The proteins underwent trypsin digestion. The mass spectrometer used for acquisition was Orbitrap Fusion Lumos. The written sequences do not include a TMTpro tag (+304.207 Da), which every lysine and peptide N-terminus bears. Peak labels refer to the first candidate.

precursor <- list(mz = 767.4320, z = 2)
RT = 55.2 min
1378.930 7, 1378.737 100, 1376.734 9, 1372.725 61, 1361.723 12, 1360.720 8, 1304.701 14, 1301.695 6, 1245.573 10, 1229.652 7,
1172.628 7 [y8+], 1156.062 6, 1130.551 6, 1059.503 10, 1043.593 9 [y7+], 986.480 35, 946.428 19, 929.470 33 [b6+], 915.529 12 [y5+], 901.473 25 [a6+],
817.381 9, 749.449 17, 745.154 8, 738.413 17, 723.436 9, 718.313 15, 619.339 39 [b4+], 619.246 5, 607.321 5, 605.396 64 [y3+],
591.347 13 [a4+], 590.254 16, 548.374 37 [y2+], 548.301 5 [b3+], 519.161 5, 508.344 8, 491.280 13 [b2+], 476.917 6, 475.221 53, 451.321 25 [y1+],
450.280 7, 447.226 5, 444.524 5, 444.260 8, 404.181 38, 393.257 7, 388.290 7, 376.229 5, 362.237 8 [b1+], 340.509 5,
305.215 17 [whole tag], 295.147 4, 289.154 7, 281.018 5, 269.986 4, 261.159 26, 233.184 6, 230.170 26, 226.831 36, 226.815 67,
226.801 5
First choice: GEGAFYGPK - 0.99
Chemical formula: C59[13C]14H110N12[15N]4O19
Monoisotopic mass: 1532.8484 Da
Error: +0.7 ppm
Explained intensity: 29%
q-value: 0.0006
Measured neutral mass: 1532.849 Da
Specificity: one end was not made by the enzyme